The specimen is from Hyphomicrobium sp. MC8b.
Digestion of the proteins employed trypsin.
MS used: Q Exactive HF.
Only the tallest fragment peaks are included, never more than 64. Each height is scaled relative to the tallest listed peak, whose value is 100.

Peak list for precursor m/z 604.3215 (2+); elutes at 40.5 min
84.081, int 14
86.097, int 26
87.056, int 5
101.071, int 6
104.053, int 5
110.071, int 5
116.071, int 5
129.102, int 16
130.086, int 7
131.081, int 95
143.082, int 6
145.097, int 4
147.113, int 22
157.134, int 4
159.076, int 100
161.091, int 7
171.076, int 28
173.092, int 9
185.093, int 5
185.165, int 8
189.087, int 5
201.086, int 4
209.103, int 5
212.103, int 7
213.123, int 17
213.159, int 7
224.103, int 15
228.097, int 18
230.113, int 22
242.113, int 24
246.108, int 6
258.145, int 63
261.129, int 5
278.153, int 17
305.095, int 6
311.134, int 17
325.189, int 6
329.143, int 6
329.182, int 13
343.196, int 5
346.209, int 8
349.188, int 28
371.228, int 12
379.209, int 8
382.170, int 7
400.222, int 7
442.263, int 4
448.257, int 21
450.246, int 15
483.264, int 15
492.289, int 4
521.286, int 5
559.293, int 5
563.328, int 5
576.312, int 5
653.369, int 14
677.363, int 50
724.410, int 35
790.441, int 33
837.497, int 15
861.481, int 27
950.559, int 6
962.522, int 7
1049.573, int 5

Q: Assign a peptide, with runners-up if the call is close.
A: {"SASTALTQVAMK": 0.99}

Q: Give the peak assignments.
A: 159.076 = b2, 131.081 = a2, 677.363 = y6, 790.441 = y7, 349.188 = y3, 171.076 = internal ST-H2O, 861.481 = y8, 86.097 = L/I immonium, 147.113 = y1, 230.113 = internal TQ, 448.257 = y4, 228.097 = b3-H2O, 278.153 = y2, 129.102 = y1-H2O, 84.081 = K-NH3 immonium, 329.182 = internal TQV, 173.092 = internal TA, 161.091 = internal ST-CO, 130.086 = y1-NH3, 212.103 = internal TQ-H2O, 962.522 = y9, 246.108 = b3, 329.143 = b4-H2O, 101.071 = Q immonium, 325.189 = internal LTQ-H2O, 559.293 = y5-NH3, 104.053 = M immonium, 576.312 = y5, 189.087 = internal ST, 1049.573 = y10, 343.196 = internal LTQ, 261.129 = y2-NH3, 145.097 = internal TA-CO, 442.263 = internal LTQV